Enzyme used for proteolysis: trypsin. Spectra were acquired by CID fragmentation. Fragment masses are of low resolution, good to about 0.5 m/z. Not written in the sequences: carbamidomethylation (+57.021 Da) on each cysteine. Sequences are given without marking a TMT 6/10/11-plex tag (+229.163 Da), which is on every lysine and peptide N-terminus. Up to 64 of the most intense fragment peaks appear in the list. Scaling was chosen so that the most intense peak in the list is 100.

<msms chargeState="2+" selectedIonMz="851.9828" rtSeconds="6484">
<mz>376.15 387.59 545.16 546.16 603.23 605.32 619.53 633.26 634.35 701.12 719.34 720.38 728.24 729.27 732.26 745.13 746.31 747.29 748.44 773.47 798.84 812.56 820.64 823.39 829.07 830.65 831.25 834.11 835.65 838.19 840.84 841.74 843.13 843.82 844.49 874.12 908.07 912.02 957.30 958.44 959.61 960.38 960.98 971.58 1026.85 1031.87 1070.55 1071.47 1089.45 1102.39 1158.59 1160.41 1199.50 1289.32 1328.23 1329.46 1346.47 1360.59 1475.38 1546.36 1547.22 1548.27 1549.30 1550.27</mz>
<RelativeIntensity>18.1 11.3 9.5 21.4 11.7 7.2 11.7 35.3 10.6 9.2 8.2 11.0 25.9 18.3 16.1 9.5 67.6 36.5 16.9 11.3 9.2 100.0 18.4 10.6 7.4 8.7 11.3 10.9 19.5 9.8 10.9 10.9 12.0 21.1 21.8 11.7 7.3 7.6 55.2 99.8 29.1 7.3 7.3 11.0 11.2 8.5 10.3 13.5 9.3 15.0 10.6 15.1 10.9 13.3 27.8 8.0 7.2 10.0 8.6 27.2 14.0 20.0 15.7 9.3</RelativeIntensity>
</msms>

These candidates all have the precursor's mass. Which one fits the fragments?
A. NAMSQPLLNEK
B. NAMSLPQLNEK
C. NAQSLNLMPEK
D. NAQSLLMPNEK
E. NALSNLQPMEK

B, namely NAMSLPQLNEK. The counts of b and y ions that match are 7 for A, 10 for B, 3 for C, 4 for D and 3 for E.

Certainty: confident
Marked peaks: [(376.15, "y1"), (546.16, "b3"), (605.32, "a4"), (633.26, "b4"), (634.35, "b4 13C"), (728.24, "b5-H2O"), (732.26, "y4"), (746.31, "b5"), (747.29, "b5 13C"), (957.30, "y6"), (971.58, "b7"), (1070.55, "y7")]